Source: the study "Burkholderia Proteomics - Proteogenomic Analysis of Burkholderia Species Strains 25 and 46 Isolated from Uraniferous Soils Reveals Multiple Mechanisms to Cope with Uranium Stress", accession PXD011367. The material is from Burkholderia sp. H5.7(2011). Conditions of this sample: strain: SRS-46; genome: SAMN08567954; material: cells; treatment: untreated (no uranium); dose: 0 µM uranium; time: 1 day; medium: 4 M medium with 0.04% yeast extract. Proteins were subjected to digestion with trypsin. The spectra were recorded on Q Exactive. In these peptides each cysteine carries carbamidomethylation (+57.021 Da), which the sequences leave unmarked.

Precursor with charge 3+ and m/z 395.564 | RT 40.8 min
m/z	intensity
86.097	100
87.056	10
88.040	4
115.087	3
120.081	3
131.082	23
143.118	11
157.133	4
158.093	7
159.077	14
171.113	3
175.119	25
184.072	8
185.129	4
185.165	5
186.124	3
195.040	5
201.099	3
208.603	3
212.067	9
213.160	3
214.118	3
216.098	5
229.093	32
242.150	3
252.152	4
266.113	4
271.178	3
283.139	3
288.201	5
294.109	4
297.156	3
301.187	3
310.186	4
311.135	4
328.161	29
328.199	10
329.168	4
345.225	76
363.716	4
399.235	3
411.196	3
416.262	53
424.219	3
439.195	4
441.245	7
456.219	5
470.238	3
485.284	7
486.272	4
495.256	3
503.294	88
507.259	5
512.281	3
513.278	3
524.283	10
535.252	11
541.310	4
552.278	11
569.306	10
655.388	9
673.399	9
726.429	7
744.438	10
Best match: NNVLAGLSAGLR
Reliability: 99%
Chemical formula: C50H89N17O16 | Protein: Malate synthase G (glcB, A0A8I1APY6) | Protein positions: 486-497 | Precursor neutral mass: 1183.670 Da | Residues whose order the peaks leave open: none
Marked peaks: 86.10 [imm. L/I] | 87.06 [a1+] | 131.08 [internal SA-CO] | 143.12 [internal GL-CO] | 157.13 [internal LA-CO] | 158.09 [y1-NH3+] | 159.08 [internal SA] | 171.11 [internal GL] | 175.12 [y1+] | 185.13 [internal LA] | 185.17 [internal VL-CO] | 186.12 [internal NV-CO] | 201.10 [a2+] | 212.07 [b2-NH3+] | 213.16 [internal VL] | 214.12 [internal NV] | 216.10 [internal SAG] | 229.09 [b2+] | 242.15 [internal LAG] | 252.15 [y5++] | 271.18 [y2-NH3+] | 288.20 [y2+] | 311.14 [b3-NH3+] | 328.16 [b3+] | 328.20 [y3-NH3+] | 345.23 [y3+] | 363.72 [y8-H2O++] | 399.24 [y4-NH3+] | 416.26 [y4+] | 424.22 [b4-NH3+] | 441.25 [b4+] | 485.28 [y5-H2O+] | 486.27 [y5-NH3+] | 495.26 [b5-NH3+] | 503.29 [y5+] | 512.28 [b5+] | 541.31 [a6+] | 552.28 [b6-NH3+] | 569.31 [b6+] | 655.39 [y7-H2O+] | 673.40 [y7+] | 726.43 [y8-H2O+] | 744.44 [y8+]